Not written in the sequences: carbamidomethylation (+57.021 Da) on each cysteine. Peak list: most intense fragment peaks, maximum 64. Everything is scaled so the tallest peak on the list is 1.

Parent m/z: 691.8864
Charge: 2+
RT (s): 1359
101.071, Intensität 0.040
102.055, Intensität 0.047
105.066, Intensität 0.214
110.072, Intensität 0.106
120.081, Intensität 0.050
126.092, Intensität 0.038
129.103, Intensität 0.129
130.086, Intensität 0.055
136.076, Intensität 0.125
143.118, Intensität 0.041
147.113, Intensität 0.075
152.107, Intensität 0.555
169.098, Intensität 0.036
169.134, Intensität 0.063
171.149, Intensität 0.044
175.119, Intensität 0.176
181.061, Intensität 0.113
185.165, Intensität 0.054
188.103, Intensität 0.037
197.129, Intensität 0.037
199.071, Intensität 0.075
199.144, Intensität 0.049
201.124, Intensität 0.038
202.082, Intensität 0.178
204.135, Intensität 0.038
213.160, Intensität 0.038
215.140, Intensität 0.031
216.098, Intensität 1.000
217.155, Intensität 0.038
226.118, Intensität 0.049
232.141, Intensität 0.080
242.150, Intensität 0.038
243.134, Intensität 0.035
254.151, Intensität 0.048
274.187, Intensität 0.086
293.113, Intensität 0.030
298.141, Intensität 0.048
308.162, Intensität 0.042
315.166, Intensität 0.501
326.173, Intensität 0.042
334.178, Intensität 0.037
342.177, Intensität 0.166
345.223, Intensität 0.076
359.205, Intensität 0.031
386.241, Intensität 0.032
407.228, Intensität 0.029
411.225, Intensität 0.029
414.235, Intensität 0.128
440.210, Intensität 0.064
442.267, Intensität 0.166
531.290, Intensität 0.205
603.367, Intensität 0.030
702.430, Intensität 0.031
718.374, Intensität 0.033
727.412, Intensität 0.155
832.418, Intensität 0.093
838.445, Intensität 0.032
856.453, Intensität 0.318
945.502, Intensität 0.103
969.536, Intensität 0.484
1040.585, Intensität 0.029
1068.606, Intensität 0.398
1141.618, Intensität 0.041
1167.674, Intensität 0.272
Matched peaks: y1 +R (175.12) | y2 +G (232.14) | y3 +L (345.22) | y5 +GE (531.29) | y6 +K(cr) (727.41) | y7 +E (856.45) | y8 +I (969.54) | y9 +V (1068.61) | y10 +V (1167.67) | b2 +SQ (216.10) | b3 +V (315.17) | b4 +V (414.24) | y7-H2O (838.45) | b2-NH3 (199.07) | b3-NH3 (298.14) | a2 (188.10) | a4 (386.24) | int(VV-CO) (171.15) | int(VI-CO) (185.17) | int(VV) (199.14) | int(VI) (213.16) | int(IE-CO) (215.14) | int(IE) (243.13) | int(K(cr)G) (254.15) | int(EK(cr)-H2O) (308.16) | int(EK(cr)) (326.17) | immonium Q (101.07) | immonium E (102.06)
Best match: SQVVIEK(cr)GELGR (99%)
Monoisotopic mass: 1381.7565 Da
Precursor mass error: +1.2 ppm
Share of listed intensity explained: 60%
Cleavages seen: 9 of 11
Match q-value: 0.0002
From protein: UPF0235 protein YggU (yggU, Q8XCU6)
Protein's organism: Escherichia coli
Measured neutral mass: 1381.758 Da
Stretches of unproven order: S1-Q2, G8-E9

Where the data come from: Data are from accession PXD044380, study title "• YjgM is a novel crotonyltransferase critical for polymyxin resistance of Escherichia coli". Sample source (organism): Escherichia coli. Conditions of this sample: material: whole-cell protein; genotype: wild type; extract: crotonyl-lysine peptide enrichment. The protein sample was treated with trypsin for digestion. Spectra were acquired by HCD fragmentation; the instrument was Q Exactive.